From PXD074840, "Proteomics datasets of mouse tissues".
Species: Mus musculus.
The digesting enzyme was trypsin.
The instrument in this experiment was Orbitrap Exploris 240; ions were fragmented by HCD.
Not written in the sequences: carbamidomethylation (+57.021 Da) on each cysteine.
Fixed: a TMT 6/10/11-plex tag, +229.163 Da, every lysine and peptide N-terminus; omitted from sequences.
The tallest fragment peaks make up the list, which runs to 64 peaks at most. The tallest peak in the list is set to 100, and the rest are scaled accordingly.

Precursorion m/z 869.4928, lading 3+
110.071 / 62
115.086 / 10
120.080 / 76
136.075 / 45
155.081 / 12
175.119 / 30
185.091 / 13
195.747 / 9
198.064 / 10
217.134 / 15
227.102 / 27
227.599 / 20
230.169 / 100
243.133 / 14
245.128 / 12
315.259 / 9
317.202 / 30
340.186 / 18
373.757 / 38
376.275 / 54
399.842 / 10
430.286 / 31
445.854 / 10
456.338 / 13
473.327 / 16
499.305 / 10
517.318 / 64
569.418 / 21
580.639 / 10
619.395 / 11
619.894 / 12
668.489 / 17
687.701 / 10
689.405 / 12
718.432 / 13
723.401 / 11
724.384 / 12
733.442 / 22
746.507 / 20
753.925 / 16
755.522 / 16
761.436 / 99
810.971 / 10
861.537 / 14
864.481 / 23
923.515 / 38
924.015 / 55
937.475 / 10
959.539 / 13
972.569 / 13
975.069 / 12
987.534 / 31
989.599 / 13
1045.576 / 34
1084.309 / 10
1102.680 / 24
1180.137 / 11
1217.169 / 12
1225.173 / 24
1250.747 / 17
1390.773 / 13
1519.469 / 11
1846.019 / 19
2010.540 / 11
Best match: SISPFPELEQFLQDTIKR
Posterior probability: 99%
Modified residues: only the fixed ones | Elemental formula: C114[13C]8H194N26[15N]2O34 | Explained intensity: 61% | Bond coverage: 12 of 17 | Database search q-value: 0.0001 | Source protein: FAD synthase (Flad1, Q8R123) | Organism: Mus musculus | Neutral mass: 2605.457 Da
Labelled peaks:
175.119 → y1
746.507 → y4
373.757 → y4^2
861.537 → y5
989.599 → y6
1102.680 → y7
689.405 → y9^2
753.925 → y10^2
1846.019 → y13
923.515 → y13^2
1045.576 → y15^2
317.202 → b1
430.286 → b2
517.318 → b3
761.436 → b5
987.534 → b7
972.569 → y6-NH3
499.305 → b3-H2O
733.442 → a5
959.539 → a7
185.091 → internal SP
217.134 → internal PF-CO
227.102 → internal PE
243.133 → internal EL
245.128 → internal PF
340.186 → internal PEL
120.080 → immonium F
230.169 → intact tag
924.015 → y13^2 13C